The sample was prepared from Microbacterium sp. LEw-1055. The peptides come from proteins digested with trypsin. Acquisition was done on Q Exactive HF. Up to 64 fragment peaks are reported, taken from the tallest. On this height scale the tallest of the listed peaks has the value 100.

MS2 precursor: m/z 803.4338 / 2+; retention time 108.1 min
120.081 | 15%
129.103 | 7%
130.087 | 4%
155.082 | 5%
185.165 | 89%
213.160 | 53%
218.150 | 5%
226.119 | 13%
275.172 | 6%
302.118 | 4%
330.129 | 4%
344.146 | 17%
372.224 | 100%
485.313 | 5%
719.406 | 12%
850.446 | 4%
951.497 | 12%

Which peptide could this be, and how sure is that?
VILDDVTMSFLPGAK
Reliability: very strong

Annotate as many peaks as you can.
218.150 y2, 275.172 y3, 372.224 y4, 485.313 y5, 719.406 y7, 850.446 y8, 951.497 y9, 213.160 b2, 129.103 y1-H2O, 130.087 y1-NH3, 185.165 a2, 155.082 PG internal, 226.119 PGA internal, 330.129 DDV internal, 344.146 LDD internal, 120.081 F immonium

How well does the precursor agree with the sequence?
The calculated m/z equals 803.4315; accordingly, the error equals +2.9 ppm.